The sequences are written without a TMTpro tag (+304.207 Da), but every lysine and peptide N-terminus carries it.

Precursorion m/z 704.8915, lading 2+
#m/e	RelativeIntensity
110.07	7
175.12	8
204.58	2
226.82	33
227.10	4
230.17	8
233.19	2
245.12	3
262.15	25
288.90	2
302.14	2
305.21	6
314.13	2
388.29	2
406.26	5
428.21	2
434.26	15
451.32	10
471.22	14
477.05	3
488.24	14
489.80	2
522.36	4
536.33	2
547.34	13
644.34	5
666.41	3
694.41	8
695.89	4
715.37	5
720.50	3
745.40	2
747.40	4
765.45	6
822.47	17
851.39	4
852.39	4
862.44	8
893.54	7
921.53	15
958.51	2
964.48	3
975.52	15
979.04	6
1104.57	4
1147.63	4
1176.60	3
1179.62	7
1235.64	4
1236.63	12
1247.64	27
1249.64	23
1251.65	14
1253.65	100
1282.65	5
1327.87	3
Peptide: ELFAGVPESR (0.99)
PTMs: only the fixed ones
Elemental formula: C57[13C]7H102N14[15N]2O19
Calculated monoisotopic mass: 1407.7683 Da
Precursor mass error: +0.1 ppm
Explained intensity: 39%
Assignments: 175.12 -> y1, 262.15 -> y2, 488.24 -> y4, 644.34 -> y6, 715.37 -> y7, 862.44 -> y8, 975.52 -> y9, 434.26 -> b1, 547.34 -> b2, 694.41 -> b3, 765.45 -> b4, 822.47 -> b5, 921.53 -> b6, 1147.63 -> b8, 245.12 -> y2-NH3, 471.22 -> y4-NH3, 406.26 -> a1, 666.41 -> a3, 893.54 -> a6, 695.89 -> parent-H2O(2+), 314.13 -> int PES, 305.21 -> cleaved tag

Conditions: Digestion: trypsin. Acquisition instrument: Orbitrap Fusion Lumos.